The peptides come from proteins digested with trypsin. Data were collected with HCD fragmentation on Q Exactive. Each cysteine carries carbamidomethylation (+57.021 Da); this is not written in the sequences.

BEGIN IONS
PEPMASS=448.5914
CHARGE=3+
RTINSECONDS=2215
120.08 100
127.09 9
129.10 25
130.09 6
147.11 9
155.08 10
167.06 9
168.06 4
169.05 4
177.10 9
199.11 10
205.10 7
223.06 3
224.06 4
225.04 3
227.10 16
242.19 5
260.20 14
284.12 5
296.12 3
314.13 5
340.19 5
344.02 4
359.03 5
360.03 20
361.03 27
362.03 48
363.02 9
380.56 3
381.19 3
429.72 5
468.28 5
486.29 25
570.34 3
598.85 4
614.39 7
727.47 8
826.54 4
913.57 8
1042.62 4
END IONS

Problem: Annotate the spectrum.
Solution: 147.11: y(1)+ +K, 260.20: y(2)+ +L, 486.29: y(4)+ +PE, 614.39: y(5)+ +K, 727.47: y(6)+ +L, 826.54: y(7)+ +V, 913.57: y(8)+ +S, 1042.62: y(9)+ +E, 570.34: y(10)++ +P, 380.56: y(10)+++, 598.85: y(11)++ +G, 205.10: b(2)+ +FG, 129.10: y(1)-H2O+, 130.09: y(1)-NH3+, 242.19: y(2)-H2O+, 468.28: y(4)-H2O+, 177.10: a(2)+, 127.09: int(GP-CO), 155.08: int(GP), 199.11: int(PE-CO), 227.10: int(PE), 284.12: int(GPE), 296.12: int(PES-H2O), 314.13: int(PES), 340.19: int(PEL), 120.08: imm F

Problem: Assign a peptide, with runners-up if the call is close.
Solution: FGPESVLKPELK
P(correct): 0.99